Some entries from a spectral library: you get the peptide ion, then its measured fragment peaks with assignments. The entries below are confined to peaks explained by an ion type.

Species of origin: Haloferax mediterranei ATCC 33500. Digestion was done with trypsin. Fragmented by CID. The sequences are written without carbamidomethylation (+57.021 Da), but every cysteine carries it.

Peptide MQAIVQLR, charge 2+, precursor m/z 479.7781
86.098	45	imm(L/I)
104.052	774	imm(M)
175.122	77	y1
228.135	72	int. VQ
243.080	183	b2-NH3
260.107	665	b2
314.118	38	b3-NH3
331.142	358	b3
350.229	41	y6 2+
414.255	141	y7 2+
444.227	130	b4
470.777	79	precursor-H2O 2+
471.266	265	precursor-NH3 2+
515.325	388	y4
543.289	32	b5
628.415	284	y5
699.450	999	y6
810.488	81	y7-NH3
827.509	97	y7
Estimated confidence: 99%

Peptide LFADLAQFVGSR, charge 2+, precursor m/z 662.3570
72.079	273	imm(V)
86.095	719	imm(L/I)
88.040	98	imm(D)
120.080	359	imm(F)
233.164	999	a2
261.160	342	b2
319.172	664	y3
560.310	113	b5
565.313	172	y5
693.369	305	y6
764.411	196	y7
992.518	174	y9
1063.551	309	y10
Estimated confidence: 99%

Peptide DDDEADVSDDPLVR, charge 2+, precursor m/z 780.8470
86.094	86	imm(L/I)
88.040	76	a1
175.119	143	y1
245.076	296	int. DE
274.183	123	y2
346.088	338	b3
360.103	87	int. DDE
431.142	117	int. DDEA
475.127	218	b4
484.329	355	y4
518.171	77	a5
528.155	127	b5-H2O
546.169	162	b5
643.183	139	b6-H2O
661.196	368	b6
714.370	230	y6
742.243	119	b7-H2O
760.255	223	b7
771.820	67	precursor-H2O 2+
801.413	999	y7
829.280	98	b8-H2O
900.470	114	y8
1015.508	252	y9
1086.542	272	y10
Estimated confidence: 90%

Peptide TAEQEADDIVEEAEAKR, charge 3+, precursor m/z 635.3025
72.080	230	imm(V)
74.058	165	imm(T)
84.044	115	imm(E-H2O)
86.096	205	imm(L/I)
101.070	235	imm(Q)
102.053	155	imm(E)
145.097	760	a2
155.078	101	b2-H2O
173.091	999	b2
175.118	172	y1
201.084	133	int. AE
240.097	173	int. EQ-H2O
258.108	160	int. EQ
302.135	247	b3
303.212	82	y2
352.187	64	y6 2+
374.247	63	y3
413.164	123	b4-NH3
416.715	77	y7 2+
430.195	114	b4
466.246	113	y8 2+
503.292	124	y4
559.232	72	b5
574.329	135	y5
577.934	137	y15 3+
629.288	65	precursor-H2O 3+
629.627	262	precursor-NH3 3+
637.813	316	y11 2+
673.332	343	y12 2+
703.368	75	y6
728.845	120	y13-H2O 2+
737.853	389	y13 2+
792.882	142	y14-H2O 2+
793.369	241	y14-NH3 2+
801.879	331	y14 2+
832.419	181	y7
857.409	112	y15-H2O 2+
866.410	480	y15 2+
901.921	95	y16 2+
931.492	148	y8
Estimated confidence: 99%